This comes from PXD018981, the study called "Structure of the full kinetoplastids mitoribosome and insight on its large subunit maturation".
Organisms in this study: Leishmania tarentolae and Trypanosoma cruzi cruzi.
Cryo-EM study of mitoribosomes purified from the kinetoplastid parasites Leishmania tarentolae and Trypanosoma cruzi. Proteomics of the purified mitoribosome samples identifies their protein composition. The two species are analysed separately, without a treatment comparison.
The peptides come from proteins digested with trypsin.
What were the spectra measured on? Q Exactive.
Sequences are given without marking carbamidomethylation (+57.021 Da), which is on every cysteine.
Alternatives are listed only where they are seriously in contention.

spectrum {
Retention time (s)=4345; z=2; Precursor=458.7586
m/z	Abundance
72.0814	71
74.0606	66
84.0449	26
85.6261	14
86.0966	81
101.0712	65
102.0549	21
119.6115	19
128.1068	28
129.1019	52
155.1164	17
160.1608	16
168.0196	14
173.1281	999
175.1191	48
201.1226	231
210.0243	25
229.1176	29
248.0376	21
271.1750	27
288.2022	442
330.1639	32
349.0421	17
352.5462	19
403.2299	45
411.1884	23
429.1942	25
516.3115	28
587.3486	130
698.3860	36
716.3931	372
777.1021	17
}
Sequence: TVEALDLR - confident
Modifications: none | Molecular formula: C39H69N11O14 | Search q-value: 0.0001
Fragment assignments: a2 at 173.13, y2 at 288.20, y6 at 716.39, b2 at 201.12, y5 at 587.35, L/I immonium at 86.10, V immonium at 72.08, a1 at 74.06, y1 at 175.12, y3 at 403.23, y6-H2O at 698.39, b3 at 330.16, VE internal at 229.12, y4 at 516.31, y2-NH3 at 271.18, E-H2O immonium at 84.04, EALD internal at 429.19, E immonium at 102.05